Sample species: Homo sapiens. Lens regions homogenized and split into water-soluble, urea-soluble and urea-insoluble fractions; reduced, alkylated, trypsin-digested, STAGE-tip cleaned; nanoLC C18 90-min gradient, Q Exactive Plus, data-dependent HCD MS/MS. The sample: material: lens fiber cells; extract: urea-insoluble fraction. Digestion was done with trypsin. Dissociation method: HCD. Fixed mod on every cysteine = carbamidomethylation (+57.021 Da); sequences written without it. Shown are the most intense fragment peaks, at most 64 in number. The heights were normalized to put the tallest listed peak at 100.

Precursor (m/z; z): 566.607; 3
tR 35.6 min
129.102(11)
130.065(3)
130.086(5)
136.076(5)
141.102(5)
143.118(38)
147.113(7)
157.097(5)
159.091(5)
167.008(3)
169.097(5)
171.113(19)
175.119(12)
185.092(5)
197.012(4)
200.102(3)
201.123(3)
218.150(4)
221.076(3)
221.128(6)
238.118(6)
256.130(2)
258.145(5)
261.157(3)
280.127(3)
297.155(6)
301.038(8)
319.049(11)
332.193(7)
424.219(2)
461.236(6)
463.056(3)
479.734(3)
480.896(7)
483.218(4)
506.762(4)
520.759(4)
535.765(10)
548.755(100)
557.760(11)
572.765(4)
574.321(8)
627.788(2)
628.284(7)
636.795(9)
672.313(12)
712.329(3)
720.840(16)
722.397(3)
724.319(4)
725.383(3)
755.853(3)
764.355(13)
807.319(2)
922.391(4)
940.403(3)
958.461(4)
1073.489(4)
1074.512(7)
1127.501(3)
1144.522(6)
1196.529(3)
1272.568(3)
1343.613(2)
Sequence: GLSPAQADSQFLENAK with a sodium ion in place of a proton (+21.982 Da) (unlocalised) [highly likely]
Protein: Band 4.1-like protein 2 (EPB41L2, O43491); Position in protein: 384-399; Organism: Homo sapiens; Precursor neutral mass: 1696.799 Da
Explained peaks:
129.102,y1-H2O
130.086,y1-NH3
143.118,a2
147.113,y1
171.113,b2
201.123,y2-NH3
218.150,y2
238.118,int. SPA-H2O
256.130,int. SPA
258.145,b3
297.155,int. PAQ
332.193,y3
479.734,y8++
480.896,y13+++
483.218,y4
572.765,y10++
627.788,y11-H2O++
628.284,y11-NH3++
636.795,y11++
672.313,y12++
712.329,y13-NH3++
720.840,y13++
764.355,y14++
958.461,y8
1073.489,y9
1127.501,y10-NH3
1144.522,y10
1343.613,y12